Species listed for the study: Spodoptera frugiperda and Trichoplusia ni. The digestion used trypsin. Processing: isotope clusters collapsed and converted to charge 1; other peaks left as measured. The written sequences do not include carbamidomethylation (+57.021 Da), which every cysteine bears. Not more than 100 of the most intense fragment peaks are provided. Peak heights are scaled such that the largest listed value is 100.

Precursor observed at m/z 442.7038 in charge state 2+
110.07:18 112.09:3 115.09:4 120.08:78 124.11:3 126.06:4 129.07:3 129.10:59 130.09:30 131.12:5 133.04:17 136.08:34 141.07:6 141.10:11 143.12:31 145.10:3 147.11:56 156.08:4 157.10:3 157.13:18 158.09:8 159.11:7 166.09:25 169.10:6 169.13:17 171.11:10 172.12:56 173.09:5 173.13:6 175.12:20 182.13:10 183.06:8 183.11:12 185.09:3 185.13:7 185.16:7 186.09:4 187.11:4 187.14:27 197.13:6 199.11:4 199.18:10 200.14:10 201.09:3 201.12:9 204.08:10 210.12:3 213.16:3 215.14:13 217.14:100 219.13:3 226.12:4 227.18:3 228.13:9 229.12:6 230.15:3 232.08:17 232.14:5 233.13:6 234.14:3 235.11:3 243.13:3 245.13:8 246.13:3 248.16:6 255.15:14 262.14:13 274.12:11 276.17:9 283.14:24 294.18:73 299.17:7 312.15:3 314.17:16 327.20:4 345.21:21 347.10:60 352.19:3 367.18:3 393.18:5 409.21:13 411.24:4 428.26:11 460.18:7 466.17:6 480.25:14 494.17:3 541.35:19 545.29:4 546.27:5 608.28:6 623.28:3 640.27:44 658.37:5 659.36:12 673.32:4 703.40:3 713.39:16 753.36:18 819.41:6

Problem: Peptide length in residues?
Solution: It contains 7 residues.

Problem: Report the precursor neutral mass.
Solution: 883.393 Da, which is the difference m/z − 1.00728 multiplied by 2.

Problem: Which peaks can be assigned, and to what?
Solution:
- 147.11: y1
- 294.18: y2
- 409.21: y3
- 480.25: y4
- 640.27: y5
- 753.36: y6
- 245.13: b2
- 129.10: y1-H2O
- 130.09: y1-NH3
- 276.17: y2-H2O
- 217.14: a2
- 347.10: int(CAD)
- 460.18: int(LCAD)
- 120.08: Imm-F
- 133.04: Imm-C(cam)

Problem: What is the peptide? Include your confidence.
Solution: MLCADFK (confidence 99%)